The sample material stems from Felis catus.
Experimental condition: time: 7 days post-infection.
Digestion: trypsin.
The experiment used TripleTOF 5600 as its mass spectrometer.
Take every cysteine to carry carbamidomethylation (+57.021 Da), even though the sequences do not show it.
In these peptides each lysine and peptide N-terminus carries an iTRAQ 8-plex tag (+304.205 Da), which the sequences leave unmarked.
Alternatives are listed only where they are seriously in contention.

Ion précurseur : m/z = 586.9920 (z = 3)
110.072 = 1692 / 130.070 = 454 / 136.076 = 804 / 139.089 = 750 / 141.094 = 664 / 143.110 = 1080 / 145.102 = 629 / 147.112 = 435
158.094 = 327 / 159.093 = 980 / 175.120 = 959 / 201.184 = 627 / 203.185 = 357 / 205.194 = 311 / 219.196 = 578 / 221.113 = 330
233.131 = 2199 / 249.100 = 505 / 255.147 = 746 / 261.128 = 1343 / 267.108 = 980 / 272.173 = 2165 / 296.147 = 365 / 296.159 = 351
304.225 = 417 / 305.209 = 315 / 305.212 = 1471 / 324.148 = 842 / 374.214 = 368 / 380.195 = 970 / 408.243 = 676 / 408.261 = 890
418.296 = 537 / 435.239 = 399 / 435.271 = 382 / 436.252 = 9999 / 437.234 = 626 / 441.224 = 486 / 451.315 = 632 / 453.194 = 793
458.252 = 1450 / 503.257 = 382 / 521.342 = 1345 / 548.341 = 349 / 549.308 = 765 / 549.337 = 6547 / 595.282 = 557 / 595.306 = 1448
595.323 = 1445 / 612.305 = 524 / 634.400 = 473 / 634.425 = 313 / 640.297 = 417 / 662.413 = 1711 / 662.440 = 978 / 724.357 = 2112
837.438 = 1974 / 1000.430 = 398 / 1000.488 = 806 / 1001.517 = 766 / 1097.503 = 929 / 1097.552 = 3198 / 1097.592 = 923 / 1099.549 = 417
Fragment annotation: y1 +R (175.120); y2 +P (272.173); y3 +W (458.252); y4 +H (595.306); y5 +E (724.357); y6 +I (837.438); y7 +Y (1000.488); y8 +P (1097.552); b1 +M (436.252); b2 +L (549.337); b3 +I (662.413); y1-NH3 (158.094); y2-NH3 (255.147); y3-NH3 (441.224); y3-NH3++ (221.113); a1 (408.261); a2 (521.342); a3 (634.425); int(EH-H2O) (249.100); int(EH) (267.108); int(IEH) (380.195); immonium H (110.072); immonium Y (136.076); immonium W (159.093); cleaved tag (305.212)
Matches:
#1 MLIPYIEHWPR [0.99]
PTMs: only the fixed ones | Elemental formula: C77[13C]7H127N20[15N]O18S | Mass error: -3.0 ppm | Explained intensity: 63% | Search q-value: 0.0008 | Organism: Felis catus | Residues whose order the peaks leave open: none